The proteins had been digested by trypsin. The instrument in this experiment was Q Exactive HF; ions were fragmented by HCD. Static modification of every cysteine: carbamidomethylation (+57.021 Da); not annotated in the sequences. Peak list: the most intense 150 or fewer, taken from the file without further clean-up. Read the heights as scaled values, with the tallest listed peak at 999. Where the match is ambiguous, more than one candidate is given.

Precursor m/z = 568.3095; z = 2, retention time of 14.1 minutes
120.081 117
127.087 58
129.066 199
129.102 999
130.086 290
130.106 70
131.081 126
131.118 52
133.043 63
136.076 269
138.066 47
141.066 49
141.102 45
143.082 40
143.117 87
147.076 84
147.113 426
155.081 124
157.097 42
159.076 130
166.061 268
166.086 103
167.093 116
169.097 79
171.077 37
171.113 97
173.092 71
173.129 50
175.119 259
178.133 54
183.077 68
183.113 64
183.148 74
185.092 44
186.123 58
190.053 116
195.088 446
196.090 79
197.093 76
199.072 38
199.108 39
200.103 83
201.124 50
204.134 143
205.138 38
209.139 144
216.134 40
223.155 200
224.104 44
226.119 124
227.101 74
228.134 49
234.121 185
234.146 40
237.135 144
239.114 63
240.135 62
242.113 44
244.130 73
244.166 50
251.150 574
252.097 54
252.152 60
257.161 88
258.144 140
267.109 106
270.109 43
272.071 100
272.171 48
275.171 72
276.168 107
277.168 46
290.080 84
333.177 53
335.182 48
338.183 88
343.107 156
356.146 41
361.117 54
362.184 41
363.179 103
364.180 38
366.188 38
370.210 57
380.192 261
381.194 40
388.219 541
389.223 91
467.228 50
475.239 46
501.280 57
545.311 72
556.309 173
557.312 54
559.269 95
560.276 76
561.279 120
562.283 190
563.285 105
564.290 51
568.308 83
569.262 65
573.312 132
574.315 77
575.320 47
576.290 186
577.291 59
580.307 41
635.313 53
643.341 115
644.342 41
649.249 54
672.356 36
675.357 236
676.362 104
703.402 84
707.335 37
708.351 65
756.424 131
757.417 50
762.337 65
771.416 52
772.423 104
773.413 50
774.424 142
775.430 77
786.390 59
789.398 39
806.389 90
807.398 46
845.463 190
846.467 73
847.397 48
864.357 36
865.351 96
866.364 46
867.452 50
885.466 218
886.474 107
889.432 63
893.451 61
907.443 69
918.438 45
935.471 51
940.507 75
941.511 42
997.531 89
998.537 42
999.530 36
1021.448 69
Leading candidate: LHELSPAPGSK 98%
Intensity explained: 33%; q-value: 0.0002; Observed mass: 1134.604 Da
Peaks accounted for: y1-H2O (129.102) | y1-NH3 (130.086) | y1-H2O isotope (130.106) | y1 (147.113) | y2-H2O (216.134) | a2 (223.155) | int(PGS-H2O) (224.104) | int(APG) (226.119) | y2 (234.146) | int(PGS) (242.113) | b2 (251.150) | b2 isotope (252.152) | b3-H2O (362.184) | y4-H2O (370.210) | b3 (380.192) | b3 isotope (381.194) | y4 (388.219) | y4 isotope (389.223) | int(HELS) (467.228) | y6 (556.309) | y6 isotope (557.312) | prec^2 (568.308) | b5 (580.307) | y7 (643.341) | y7 isotope (644.342) | y8 (756.424) | y9-H2O (867.452) | y9 (885.466) | y9 isotope (886.474)